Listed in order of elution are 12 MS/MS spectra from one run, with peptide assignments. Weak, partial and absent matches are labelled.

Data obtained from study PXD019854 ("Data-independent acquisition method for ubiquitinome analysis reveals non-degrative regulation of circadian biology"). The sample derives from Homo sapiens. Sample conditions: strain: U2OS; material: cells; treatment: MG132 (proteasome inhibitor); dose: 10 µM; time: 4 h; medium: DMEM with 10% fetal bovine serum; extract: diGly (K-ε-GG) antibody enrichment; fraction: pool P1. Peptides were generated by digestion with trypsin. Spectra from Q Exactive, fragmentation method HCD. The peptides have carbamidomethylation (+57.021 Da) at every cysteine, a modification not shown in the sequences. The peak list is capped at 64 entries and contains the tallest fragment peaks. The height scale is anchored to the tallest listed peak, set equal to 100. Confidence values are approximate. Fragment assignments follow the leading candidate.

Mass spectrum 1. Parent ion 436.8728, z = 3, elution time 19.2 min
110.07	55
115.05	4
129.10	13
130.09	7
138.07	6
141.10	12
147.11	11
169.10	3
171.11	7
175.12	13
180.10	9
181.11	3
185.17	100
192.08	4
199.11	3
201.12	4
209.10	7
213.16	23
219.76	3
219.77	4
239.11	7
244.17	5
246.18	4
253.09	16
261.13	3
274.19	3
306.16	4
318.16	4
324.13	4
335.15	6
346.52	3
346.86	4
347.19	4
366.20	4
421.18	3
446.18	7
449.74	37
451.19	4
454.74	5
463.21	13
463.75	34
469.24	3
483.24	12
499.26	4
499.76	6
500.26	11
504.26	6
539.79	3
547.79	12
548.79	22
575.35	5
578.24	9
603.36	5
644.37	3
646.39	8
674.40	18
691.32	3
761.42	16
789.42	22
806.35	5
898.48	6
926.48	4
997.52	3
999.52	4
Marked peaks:
  175.12 y1
  261.13 b2
  335.15 y2
  446.18 y3-17
  463.21 y3
  578.24 y4
  691.32 y5
  806.35 y6
Matches:
1. IM(ox)K(gg)DLDQCR, probability 0.90
Matched intensity: 9%; Protein match: Protein S100-A10 (S100A10, P60903); Neutral mass: 1307.597 Da

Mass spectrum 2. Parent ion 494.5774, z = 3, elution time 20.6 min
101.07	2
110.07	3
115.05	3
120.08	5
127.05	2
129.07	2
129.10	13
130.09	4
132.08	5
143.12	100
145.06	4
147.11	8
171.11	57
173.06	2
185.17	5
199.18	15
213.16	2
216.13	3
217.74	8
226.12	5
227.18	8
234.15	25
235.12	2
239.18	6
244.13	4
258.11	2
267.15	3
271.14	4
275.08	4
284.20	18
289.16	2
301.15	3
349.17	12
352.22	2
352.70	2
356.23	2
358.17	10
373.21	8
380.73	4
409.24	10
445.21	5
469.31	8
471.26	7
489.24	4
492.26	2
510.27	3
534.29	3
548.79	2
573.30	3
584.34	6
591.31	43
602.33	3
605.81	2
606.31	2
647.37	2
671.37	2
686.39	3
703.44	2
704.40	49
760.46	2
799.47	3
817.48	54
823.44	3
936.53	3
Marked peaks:
  110.07 immonium H
  129.10 y1-18
  130.09 y1-17
  145.06 a2
  147.11 y1
  173.06 b2
  244.13 a3
  373.21 y3
  492.26 y4-18
  510.27 y4
  548.79 y8(2+)
  605.81 y9(2+)
  606.31 y9(2+) isotope
  823.44 y6
  936.53 y7
Matches:
1. DGVNCLAK(gg)HPEK, probability 0.90
Matched intensity: 11%; Protein match: DDB1- and CUL4-associated factor 13 (DCAF13, Q9NV06); Neutral mass: 1480.710 Da

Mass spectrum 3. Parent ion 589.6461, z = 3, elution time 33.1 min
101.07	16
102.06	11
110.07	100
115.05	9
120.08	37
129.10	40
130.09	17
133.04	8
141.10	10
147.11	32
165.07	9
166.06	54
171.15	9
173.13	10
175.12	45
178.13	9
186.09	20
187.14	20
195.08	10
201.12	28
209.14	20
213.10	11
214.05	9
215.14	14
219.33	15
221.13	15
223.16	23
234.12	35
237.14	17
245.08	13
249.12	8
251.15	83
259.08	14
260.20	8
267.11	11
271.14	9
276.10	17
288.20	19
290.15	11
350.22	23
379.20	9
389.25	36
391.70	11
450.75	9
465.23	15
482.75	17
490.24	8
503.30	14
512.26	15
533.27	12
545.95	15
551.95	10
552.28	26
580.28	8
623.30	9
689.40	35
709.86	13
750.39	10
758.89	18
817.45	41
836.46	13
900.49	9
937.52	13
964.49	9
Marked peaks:
  101.07 immonium Q
  102.06 immonium E
  110.07 immonium H
  129.10 y1-18
  130.09 y1-17
  147.11 y1
  223.16 a2
  251.15 b2
  350.22 b3
  389.25 y2
  551.95 y13(3+)
  758.89 y12(2+)
  836.46 y6
  937.52 y7
Matches:
1. IHVVDEHTGQYVK(gg)K, probability 0.90
Matched intensity: 35%; Protein match: Jouberin (AHI1, Q8N157); Neutral mass: 1765.916 Da
Probable second peptide in the scan: LTM(ox)QVSSLQR [z=2] - y1 175.12, b2 215.14, b4 490.24, y4 503.30, y6 689.40, y7 817.45, y8 964.49

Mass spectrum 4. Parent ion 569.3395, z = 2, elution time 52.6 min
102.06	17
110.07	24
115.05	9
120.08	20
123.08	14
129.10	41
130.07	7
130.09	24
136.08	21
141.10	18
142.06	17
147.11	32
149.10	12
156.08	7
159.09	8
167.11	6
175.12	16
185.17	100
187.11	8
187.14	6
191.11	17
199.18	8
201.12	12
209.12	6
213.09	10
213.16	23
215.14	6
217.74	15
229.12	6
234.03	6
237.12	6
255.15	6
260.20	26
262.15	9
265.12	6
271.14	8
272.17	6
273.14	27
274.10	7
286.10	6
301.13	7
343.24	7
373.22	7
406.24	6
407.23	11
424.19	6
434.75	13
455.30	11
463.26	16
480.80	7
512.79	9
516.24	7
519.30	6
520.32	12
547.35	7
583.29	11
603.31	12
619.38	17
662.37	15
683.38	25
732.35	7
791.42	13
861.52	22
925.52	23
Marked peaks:
  129.10 y1-18
  130.09 y1-17
  136.08 immonium Y
  147.11 y1
  185.17 a2
  213.16 b2
  260.20 y2
  343.24 y3-64
  407.23 y3
  424.19 internal YLM(ox)
  455.30 b3
  463.26 y6(2+)
  480.80 y7-64(2+)
  512.79 y7(2+)
  519.30 internal K(gg)YL
  520.32 y4
  619.38 y5-64
  683.38 y5
  861.52 y6-64
  925.52 y6
Matches:
1. LVK(gg)YLM(ox)LK, probability 0.60
2. LVK(gg)YLM(ox)IK, probability 0.35
The I/L forms fit the peaks equally well.
Neutral mass: 1136.664 Da

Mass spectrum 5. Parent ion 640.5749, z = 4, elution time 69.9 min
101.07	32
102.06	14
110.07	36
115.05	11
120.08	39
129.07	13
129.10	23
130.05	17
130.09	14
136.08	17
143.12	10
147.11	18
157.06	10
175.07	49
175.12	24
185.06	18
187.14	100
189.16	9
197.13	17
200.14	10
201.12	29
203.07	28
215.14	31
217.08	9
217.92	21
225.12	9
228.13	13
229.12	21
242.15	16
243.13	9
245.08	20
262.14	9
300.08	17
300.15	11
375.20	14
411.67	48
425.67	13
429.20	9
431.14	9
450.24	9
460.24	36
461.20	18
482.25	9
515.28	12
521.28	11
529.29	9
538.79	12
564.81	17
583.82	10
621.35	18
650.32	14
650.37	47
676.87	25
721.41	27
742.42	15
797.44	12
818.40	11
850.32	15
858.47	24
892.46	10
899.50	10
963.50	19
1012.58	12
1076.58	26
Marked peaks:
  101.07 immonium Q
  110.07 immonium H
  120.08 immonium F
  129.10 a2
  175.12 y1
  375.20 internal FVQ
  425.67 b7(2+)
  529.29 y9(2+)
  564.81 y10(2+)
  621.35 y11(2+)
  650.37 y5
  676.87 y12-17(2+)
  721.41 y6
  797.44 y14-17(2+)
  850.32 b7
  858.47 y7
Matches:
1. VGDHM(ox)M(ox)FVQLQLAAQHAPLQHR, probability 0.90
Matched intensity: 30%; Protein match: Midnolin (MIDN, Q504T8); Neutral mass: 2558.270 Da

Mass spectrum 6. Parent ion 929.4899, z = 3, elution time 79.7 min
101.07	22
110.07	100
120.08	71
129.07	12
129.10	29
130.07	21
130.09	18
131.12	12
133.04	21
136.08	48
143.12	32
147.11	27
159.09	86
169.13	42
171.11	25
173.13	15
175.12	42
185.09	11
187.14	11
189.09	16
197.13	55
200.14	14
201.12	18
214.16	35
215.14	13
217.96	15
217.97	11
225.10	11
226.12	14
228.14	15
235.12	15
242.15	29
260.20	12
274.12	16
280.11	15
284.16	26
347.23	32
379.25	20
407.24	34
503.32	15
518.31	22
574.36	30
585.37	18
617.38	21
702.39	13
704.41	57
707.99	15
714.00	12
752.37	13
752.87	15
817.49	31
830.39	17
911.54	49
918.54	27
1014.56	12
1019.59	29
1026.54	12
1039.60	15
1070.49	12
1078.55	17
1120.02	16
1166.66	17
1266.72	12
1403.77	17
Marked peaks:
  101.07 a1
  110.07 immonium H
  120.08 immonium F
  133.04 immonium C(cam)
  175.12 y1
  214.16 a2
  242.15 b2
  518.31 y3
  617.38 y4
  704.41 y5
  752.37 b14-18(2+)
  752.87 b14-17(2+)
  817.49 y6
  918.54 y7
  1019.59 y8
  1166.66 y9
Matches:
1. QLDSTIGIHPVCAEVFTTLSVTK(gg)R, probability 0.90
Matched intensity: 35%; Protein match: Thioredoxin reductase 1, cytoplasmic (TXNRD1, Q16881); Neutral mass: 2785.448 Da

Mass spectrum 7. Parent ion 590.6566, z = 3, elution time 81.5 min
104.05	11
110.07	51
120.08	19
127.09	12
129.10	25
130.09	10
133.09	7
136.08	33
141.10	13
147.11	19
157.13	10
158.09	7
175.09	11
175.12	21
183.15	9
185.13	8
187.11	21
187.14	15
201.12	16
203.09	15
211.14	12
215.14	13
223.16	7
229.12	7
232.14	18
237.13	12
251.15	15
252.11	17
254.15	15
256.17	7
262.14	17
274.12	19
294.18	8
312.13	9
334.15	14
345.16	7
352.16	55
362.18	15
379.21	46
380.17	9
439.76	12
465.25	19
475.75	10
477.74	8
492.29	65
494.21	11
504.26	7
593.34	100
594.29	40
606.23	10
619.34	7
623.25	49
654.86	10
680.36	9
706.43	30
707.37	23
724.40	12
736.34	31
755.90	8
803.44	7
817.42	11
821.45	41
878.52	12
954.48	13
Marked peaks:
  110.07 immonium H
  120.08 immonium F
  158.09 y1-17
  175.12 y1
  187.11 a2
  187.14 internal LT-28
  201.12 internal DL-28
  215.14 internal LT
  223.16 internal HL-28
  229.12 internal DL
  232.14 y2
  237.13 internal VH
  251.15 internal HL
  334.15 b3-18
  352.16 b3
  362.18 y3-17
  379.21 y3
  465.25 b4
  492.29 y4
  593.34 y5
  594.29 b5
  706.43 y6
  707.37 b6
  803.44 y7-18
  821.45 y7
Matches:
1. DVHLELK(gg)DLTLFGR, probability 0.99
Matched intensity: 56%; Protein match: Pantothenate kinase 3 (PANK3, Q9H999); Neutral mass: 1768.948 Da
Probable second peptide in the scan: NHQNEIIAMAALVHHSFALDK [z=4] - y1 147.11, b2 252.11, y2 262.14, b3 380.17, b4 494.21, b5 623.25, y6 680.36, b6 736.34, y7 817.42, y8 954.48

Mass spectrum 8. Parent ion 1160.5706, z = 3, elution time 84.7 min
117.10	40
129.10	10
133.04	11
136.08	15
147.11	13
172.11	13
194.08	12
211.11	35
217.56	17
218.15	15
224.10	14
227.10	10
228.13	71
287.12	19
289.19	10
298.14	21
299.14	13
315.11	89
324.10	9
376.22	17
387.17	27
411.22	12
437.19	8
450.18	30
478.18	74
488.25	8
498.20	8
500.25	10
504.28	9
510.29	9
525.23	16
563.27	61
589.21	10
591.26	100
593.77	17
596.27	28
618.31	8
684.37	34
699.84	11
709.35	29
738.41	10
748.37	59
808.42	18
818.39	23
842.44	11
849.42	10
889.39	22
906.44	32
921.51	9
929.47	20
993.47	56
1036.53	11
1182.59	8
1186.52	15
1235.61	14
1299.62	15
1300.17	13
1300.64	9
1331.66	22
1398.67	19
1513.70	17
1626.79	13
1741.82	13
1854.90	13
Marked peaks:
  129.10 y1-18
  133.04 immonium C(cam)
  136.08 immonium Y
  147.11 y1
  211.11 b2-17
  218.15 y2
  228.13 b2
  289.19 y3
  298.14 internal PEA
  299.14 internal PSN
  315.11 internal PGC
  376.22 y4
  411.22 internal PEAI
  437.19 internal CYL
  478.18 internal PGCY
  488.25 internal K(gg)SGT
  504.28 y5
  510.29 internal PEAIV
  525.23 internal PSNPE
  591.26 internal PGCYL
  596.27 internal PSNPEA
  618.31 y11(2+)
  684.37 y7-64
  699.84 y12(2+)
  748.37 y7
  818.39 b7
  842.44 y9-64
  849.42 y8
  906.44 y9
  929.47 y10-64
  993.47 y10
  1182.59 y21(2+)
  1235.61 y11
  1331.66 y24(2+)
  1398.67 y12
  1513.70 y13
  1626.79 y14
  1741.82 y15
  1854.90 y16
Matches:
1. VQPGCYLPSNPEAIVLDIDYK(gg)SGTPM(ox)QSAAK, probability 0.99
Matched intensity: 68%; Protein match: Phosphatidylinositol 4-kinase alpha (PI4KA, P42356); Neutral mass: 3478.690 Da

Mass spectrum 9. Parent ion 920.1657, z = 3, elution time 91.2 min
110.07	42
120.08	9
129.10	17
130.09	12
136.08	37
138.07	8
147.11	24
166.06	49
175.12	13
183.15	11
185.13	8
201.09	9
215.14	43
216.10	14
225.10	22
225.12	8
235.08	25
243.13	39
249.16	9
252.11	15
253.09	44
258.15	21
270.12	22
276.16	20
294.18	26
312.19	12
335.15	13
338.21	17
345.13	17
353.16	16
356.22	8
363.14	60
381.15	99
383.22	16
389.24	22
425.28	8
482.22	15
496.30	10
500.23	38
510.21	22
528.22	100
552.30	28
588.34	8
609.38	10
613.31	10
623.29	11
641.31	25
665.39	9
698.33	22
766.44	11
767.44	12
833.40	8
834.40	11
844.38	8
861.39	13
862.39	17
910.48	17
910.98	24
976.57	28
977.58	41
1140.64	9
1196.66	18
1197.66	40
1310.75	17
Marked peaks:
  110.07 immonium H
  120.08 immonium F
  136.08 immonium Y
  175.12 y1
  215.14 a2
  225.12 b2-18
  243.13 b2
  338.21 b3-18
  356.22 b3
  383.22 y3
  496.30 y4
  609.38 y5
Matches:
1. ELLAEYQDLTFLTK(gg)QEILLAHR, probability 0.90
Matched intensity: 18%; Protein match: Calcium and integrin-binding protein 1 (CIB1, Q99828); Neutral mass: 2757.475 Da

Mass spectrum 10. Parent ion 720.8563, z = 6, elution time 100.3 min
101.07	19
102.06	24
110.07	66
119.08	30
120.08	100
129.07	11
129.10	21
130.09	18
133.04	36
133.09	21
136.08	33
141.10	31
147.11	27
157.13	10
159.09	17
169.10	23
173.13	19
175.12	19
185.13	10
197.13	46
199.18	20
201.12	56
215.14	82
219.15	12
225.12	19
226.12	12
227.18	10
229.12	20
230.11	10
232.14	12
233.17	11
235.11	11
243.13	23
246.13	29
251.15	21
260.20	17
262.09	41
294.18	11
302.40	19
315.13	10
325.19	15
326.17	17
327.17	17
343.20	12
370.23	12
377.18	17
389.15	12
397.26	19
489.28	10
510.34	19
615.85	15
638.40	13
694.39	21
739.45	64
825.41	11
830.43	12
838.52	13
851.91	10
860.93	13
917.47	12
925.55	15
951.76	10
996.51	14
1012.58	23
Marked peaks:
  101.07 immonium Q
  102.06 a1
  110.07 immonium H
  129.10 y1-18
  130.09 y1-17
  133.04 immonium C(cam)
  147.11 y1
  215.14 a2
  225.12 b2-18
  243.13 b2
  260.20 y2
  315.13 internal NEA
  325.19 internal TQL-18
  326.17 b3-18
  343.20 internal TQL
  370.23 y6(2+)
  389.15 internal CLD
  397.26 y3
  510.34 y4
  638.40 y5
  739.45 y6
  838.52 y7
  925.55 y8
  1012.58 y9
Matches:
1. ELTCLDLSCCK(gg)LGDEHELLEHLTNEALSSVTQLHLK, probability 0.90
Matched intensity: 42%; Protein match: Leucine-rich repeat-containing protein 42 (LRRC42, Q9Y546); Neutral mass: 4319.094 Da

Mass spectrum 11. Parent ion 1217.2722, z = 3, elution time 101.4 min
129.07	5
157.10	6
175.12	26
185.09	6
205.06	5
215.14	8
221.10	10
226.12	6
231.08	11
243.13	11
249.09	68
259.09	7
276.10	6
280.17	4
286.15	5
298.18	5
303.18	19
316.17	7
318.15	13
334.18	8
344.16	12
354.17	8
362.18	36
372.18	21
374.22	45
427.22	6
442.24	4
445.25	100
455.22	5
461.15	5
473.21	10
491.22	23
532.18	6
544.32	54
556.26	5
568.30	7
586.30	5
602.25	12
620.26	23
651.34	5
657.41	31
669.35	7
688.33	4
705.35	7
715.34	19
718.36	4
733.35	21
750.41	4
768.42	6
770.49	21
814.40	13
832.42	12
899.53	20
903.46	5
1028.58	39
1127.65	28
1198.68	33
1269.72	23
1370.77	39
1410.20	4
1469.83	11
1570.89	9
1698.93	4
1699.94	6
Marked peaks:
  175.12 y1
  185.09 b2-64
  215.14 internal TL
  221.10 a2
  231.08 b2-18
  243.13 internal LE
  249.09 b2
  259.09 internal EE
  276.10 internal M(ox)Q
  286.15 y2-17
  298.18 b3-64
  303.18 y2
  334.18 a3
  344.16 b3-18
  354.17 internal LEE-18
  362.18 b3
  372.18 internal LEE
  374.22 y3
  427.22 b4-64
  442.24 internal AQK(gg)
  445.25 y4
  461.15 internal ACDN
  473.21 b4-18
  491.22 b4
  544.32 y5
  556.26 b5-64
  602.25 b5-18
  620.26 b5
  657.41 y6
  669.35 b6-64
  705.35 a6
  715.34 b6-18
  733.35 b6
  768.42 b7-64
  770.49 y7
  814.40 b7-18
  832.42 b7
  899.53 y8
  1028.58 y9
  1127.65 y10
  1198.68 y11
  1269.72 y12
  1370.77 y13
  1469.83 y14
  1570.89 y15
  1698.93 y16
  1699.94 y16 isotope
Matches:
1. M(ox)TLEELVACDNAAQK(gg)M(ox)QTVTAAVEELLVAAQR, probability 0.99
Matched intensity: 90%; Protein match: Growth arrest and DNA damage-inducible protein GADD45 beta (GADD45B, O75293); Neutral mass: 3648.795 Da

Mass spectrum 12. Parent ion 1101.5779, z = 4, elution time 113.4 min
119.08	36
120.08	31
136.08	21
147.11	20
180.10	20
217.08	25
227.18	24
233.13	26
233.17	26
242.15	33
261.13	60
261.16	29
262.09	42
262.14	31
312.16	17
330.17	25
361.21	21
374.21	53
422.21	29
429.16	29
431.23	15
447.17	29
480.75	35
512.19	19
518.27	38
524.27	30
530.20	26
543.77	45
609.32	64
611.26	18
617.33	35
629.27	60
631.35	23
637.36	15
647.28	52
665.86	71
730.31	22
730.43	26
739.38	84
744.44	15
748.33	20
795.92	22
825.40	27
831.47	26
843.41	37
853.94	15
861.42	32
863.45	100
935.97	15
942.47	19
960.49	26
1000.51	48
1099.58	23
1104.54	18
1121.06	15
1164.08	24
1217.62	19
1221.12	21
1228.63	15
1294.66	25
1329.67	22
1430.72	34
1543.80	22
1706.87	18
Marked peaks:
  120.08 immonium F
  136.08 immonium Y
  147.11 y1
  217.08 internal SE
  227.18 internal LL
  233.13 internal LM(ox)-28
  233.17 internal LF-28
  242.15 internal LQ
  261.13 internal LM(ox)
  261.16 internal LF
  262.09 b2
  262.14 y2
  312.16 internal LSE-18
  330.17 internal LSE
  361.21 y3
  374.21 internal LLM(ox)
  429.16 b5-18
  431.23 internal GLLM(ox)
  447.17 b5
  524.27 y4
  530.20 b6-18
  629.27 b7-18
  637.36 y5
  647.28 b7
  748.33 b8
  843.41 b9-18
  853.94 y14(2+)
  861.42 b9
  863.45 y7
  942.47 b10-18
  960.49 b10
  1000.51 y8
  1099.58 y9
  1104.54 b12
  1164.08 y19(2+)
  1217.62 b13
  1228.63 y10
  1329.67 y11
  1430.72 y12
  1543.80 y13
  1706.87 y14
Matches:
1. TCGGATVTIVSGLLM(ox)LLLFLSELQYYLTTEVHPELYVDK, probability 0.99
Matched intensity: 63%; Protein match: Endoplasmic reticulum-Golgi intermediate compartment protein 3 (ERGIC3, Q9Y282); Neutral mass: 4402.282 Da